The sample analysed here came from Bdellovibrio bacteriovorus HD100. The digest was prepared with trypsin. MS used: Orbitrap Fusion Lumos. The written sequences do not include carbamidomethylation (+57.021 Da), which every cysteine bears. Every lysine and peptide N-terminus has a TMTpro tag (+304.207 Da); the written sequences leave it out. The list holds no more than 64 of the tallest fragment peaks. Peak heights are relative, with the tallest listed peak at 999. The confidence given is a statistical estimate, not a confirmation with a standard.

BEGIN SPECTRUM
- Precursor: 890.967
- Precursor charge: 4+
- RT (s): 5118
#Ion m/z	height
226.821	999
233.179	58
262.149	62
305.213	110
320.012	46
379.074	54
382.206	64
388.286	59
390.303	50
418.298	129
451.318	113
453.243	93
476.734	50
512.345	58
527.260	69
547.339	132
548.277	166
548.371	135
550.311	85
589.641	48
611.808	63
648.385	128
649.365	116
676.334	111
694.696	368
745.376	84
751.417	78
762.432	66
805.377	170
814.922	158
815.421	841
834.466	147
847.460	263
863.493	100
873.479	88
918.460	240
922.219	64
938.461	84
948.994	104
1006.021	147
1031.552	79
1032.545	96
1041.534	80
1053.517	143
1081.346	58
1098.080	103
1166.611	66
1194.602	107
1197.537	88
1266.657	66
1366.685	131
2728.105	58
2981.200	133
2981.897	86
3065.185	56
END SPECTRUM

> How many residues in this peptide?
Its length is 28 residues.

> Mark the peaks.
{"y2 +SR": 262.149, "y5 +GTQ": 548.277, "y6 +Q": 676.334, "y7 +E": 805.377, "y8 +L": 918.460, "y9 +L": 1031.552, "y10 +Y": 1194.602, "y12 +TA": 1366.685, "b3 +TGS": 550.311, "b6 +MQE": 938.461, "b9 +GSD": 1197.537, "b10^2 +K": 815.421, "b13^2 +PGL": 948.994, "b14^2 +N": 1006.021, "b15^2 +A": 1041.534, "b16^2 +L": 1098.080, "b15-H2O^2": 1032.545, "int PGLN": 382.206, "int PGLNA": 453.243, "tag ion": 305.213}

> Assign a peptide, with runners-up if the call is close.
TGSMQEGSDKPGLNALTAYLLEQGTQSR
ID confidence: very strong, 99%
Lower-ranked matches: none close

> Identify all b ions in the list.
b3, b6, b9, b10, b13, b14, b15 and b16.

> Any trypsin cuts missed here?
There are none.

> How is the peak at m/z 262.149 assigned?
The peak at m/z 262.149 is y2: the last 2 residues (SR), charge 1+.

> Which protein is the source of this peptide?
Peptidase, M16 family (Bd1078, Q6MNZ4), residues 79 to 106.